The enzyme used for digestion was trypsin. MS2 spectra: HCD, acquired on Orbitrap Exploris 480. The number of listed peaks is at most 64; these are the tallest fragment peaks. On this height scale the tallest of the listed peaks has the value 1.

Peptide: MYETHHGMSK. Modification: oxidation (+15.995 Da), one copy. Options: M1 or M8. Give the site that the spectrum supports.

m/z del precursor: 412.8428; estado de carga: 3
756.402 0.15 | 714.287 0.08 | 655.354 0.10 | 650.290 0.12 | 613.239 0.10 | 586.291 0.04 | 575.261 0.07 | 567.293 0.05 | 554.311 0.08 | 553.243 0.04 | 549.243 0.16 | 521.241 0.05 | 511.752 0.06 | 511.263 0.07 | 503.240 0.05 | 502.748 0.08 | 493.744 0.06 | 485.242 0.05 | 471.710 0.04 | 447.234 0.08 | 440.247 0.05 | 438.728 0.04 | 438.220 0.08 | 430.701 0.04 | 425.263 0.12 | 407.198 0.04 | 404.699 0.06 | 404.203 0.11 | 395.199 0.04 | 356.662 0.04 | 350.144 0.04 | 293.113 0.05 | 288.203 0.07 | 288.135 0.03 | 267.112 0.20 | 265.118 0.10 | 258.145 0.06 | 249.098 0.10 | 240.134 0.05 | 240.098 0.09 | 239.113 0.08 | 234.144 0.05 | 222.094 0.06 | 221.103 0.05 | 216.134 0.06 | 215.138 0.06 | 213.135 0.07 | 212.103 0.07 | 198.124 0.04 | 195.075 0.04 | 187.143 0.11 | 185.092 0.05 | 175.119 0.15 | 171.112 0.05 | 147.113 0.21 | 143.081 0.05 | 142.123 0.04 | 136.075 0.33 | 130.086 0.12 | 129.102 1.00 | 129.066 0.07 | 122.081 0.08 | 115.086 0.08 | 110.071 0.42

A modification at M8 accounts for y8++ at 471.710, y9++ at 553.243 and y5 at 575.261, whereas one at M1 does not. So it is M8: MYETHHGM(ox)SK.

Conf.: high, 99%
Assigned peaks:
- Imm-H, 110.071
- y1-H2O, 129.102
- y1-NH3, 130.086
- Imm-Y, 136.075
- y1, 147.113
- y2-H2O, 216.134
- y2, 234.144
- a2, 267.112
- y5++, 288.135
- y6++, 356.662
- y8++, 471.710
- y5-CH4SO, 511.263
- y9-CH4SO++, 521.241
- y9++, 553.243
- y5, 575.261